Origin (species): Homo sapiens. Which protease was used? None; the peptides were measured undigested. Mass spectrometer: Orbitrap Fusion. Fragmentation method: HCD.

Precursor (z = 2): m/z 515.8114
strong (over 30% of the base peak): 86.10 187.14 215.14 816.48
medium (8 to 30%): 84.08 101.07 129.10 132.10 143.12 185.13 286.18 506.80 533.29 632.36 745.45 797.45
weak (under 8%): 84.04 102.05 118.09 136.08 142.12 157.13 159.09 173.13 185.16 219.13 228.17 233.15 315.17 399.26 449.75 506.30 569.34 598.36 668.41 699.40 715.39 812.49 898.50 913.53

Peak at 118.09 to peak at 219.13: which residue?
The step is 101.04; threonine (T) has residue mass 101.05 and matches it.

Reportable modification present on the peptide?
Nope.

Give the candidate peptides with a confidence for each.
TLAIVKGETV
Certainty: 0.99

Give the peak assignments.
84.04 is immonium E-H2O, 84.08 is immonium K-NH3, 86.10 is immonium L/I, 102.05 is immonium E, 118.09 is y1, 157.13 is internal-LA-CO, 185.13 is internal-LA, 187.14 is a2, 215.14 is b2, 219.13 is y2, 228.17 is internal-VK, 286.18 is b3, 315.17 is internal-KGE, 399.26 is b4, 506.80 is precursor-H2O(2+), 533.29 is y5, 632.36 is y6, 745.45 is y7, 812.49 is b8, 816.48 is y8, 913.53 is b9

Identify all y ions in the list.
y1, y2, y5, y6, y7 and y8.

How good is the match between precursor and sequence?
Compared with the calculated m/z (515.8108), the error amounts to +1.2 ppm.